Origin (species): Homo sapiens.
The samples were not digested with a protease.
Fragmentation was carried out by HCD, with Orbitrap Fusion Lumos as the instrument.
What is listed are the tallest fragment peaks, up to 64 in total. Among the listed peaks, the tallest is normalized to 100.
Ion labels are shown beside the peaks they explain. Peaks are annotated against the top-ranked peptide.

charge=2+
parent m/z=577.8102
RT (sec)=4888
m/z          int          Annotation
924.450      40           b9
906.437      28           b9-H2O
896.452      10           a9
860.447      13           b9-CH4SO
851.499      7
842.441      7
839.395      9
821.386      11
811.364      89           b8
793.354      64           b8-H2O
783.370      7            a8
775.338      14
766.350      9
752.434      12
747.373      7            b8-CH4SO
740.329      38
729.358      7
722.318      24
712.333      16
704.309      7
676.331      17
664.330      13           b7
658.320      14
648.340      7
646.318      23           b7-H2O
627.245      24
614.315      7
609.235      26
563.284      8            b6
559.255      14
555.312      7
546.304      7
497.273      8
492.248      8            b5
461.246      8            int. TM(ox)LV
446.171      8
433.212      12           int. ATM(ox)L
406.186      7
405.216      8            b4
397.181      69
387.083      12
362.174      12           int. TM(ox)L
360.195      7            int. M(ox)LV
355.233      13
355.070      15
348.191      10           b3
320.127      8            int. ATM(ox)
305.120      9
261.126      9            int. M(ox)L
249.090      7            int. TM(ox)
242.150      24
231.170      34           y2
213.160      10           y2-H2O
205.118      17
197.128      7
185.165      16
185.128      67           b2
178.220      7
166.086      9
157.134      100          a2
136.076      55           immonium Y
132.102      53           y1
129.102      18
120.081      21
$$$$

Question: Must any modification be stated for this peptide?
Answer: Yes; oxidation on M8.

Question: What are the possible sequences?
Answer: ALYGSATM(ox)LVL, confident

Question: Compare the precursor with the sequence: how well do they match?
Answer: The theoretical value, m/z 577.8099, yields a relative error of +0.5 ppm.

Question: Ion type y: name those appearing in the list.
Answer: y1 and y2.

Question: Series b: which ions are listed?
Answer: b2, b3, b4, b5, b6, b7, b8 and b9.

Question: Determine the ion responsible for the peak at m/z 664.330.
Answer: The ion b7 gives the peak at m/z 664.330; it corresponds to the first 7 residues (ALYGSAT), charge 1+.